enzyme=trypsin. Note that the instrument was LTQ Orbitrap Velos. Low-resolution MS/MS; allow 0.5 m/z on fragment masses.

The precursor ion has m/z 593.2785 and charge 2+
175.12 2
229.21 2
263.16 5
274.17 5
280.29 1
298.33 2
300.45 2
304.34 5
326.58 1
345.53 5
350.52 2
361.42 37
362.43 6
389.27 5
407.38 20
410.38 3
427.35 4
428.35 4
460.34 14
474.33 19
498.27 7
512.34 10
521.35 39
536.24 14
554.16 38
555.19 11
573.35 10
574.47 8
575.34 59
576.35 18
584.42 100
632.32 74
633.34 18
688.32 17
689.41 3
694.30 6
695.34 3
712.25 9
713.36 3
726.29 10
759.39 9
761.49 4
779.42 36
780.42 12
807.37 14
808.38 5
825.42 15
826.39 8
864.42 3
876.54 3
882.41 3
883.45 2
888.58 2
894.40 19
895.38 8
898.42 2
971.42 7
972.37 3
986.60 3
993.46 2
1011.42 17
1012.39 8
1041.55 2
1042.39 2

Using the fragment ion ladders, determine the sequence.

Since the precursor at m/z 593.2785 has charge 2+, its neutral mass is 1184.542 Da.

y ladder (C-terminus first), start = water + proton (19.018):
y1 175.12: +156.10 = R
y 474.33: +299.21 = a gap, perhaps L/I + W
y 575.34: +101.01 = T
y 632.32: +56.98 = G
y 779.42: +147.10 = F
y 894.40: +114.98 = D
y 1041.55: +147.15 = F
Beyond the last y ion, up to the whole peptide (MH+): 144.00 = a gap, perhaps G + S

b series (read from the N-terminus; start 1.007, a proton):
b 554.16: +553.15 = an unassigned stretch
b 712.25: +158.09 = a gap, perhaps A + S, or G + T
b 825.42: +113.17 = L/I
b 882.41: +56.99 = G
b 1011.42: +129.01 = E
Between the last b ion and the whole peptide (MH+ - H2O): 156.12 = R

So far the sequence reads <144.00>FDFGTLGER, with masses in place of the unread parts. Read L as L or I.

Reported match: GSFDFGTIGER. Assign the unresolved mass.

144.00: GS, 144.053 by calculation
Its calculated mass is 1184.546 Da, and the precursor gives 1184.542.

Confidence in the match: 99%
Peak annotations:
- 584.42: precursor-H2O++
- 632.32: y(6)+
- 575.34: y(5)+
- 521.35: y(9)++
- 554.16: b(5)+
- 779.42: y(7)+
- 894.40: y(8)+
- 474.33: y(4)+
- 633.34: y(6)+ iso1
- 576.35: y(5)+ iso1
- 1011.42: b(10)+
- 825.42: b(8)+
- 536.24: b(5)-H2O+
- 807.37: b(8)-H2O+
- 780.42: y(7)+ iso1
- 555.19: b(5)+ iso1
- 512.34: y(9)-H2O++
- 712.25: b(7)+
- 895.38: y(8)+ iso1
- 1012.39: b(10)+ iso1
- 826.39: b(8)+ iso1
- 694.30: b(7)-H2O+
- 274.17: b(3)-H2O+
- 389.27: b(4)-H2O+
- 761.49: y(7)-H2O+
- 864.42: b(9)-H2O+
- 882.41: b(9)+
- 876.54: y(8)-H2O+
- 713.36: b(7)+ iso1
- 695.34: b(7)-H2O+ iso1
- 1041.55: y(9)+
- 993.46: b(10)-H2O+
- 175.12: y(1)+